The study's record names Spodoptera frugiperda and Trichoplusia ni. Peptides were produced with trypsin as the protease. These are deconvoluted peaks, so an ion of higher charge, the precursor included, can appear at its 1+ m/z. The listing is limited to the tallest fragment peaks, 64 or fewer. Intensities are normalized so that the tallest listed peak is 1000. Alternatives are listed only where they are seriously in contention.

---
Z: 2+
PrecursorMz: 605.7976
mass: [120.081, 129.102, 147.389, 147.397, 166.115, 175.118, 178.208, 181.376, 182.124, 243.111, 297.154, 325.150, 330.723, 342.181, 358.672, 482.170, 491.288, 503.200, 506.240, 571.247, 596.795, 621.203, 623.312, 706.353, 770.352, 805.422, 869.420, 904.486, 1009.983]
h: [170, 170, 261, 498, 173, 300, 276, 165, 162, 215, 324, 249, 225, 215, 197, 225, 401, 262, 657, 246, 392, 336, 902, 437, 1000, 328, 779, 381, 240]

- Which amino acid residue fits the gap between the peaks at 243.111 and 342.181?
  gap=99.070; residue=valine (V); residue mass=99.068

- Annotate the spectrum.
  120.081 Imm-F | 175.118 y1 | 243.111 b2 | 325.150 b3-NH3 | 342.181 b3 | 571.247 b5-NH3 | 596.795 p-H2O 2+ | 623.312 y5 | 706.353 y6-CH4SO | 770.352 y6 | 805.422 y7-CH4SO | 869.420 y7 | 904.486 y8-CH4SO

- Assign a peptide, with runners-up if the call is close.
  QNVVM(ox)FAETR 99%

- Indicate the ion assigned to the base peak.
  That's y6 at m/z 770.352, in other words the last 6 residues (MFAETR), charge 1+.

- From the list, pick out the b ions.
  b2 and b3.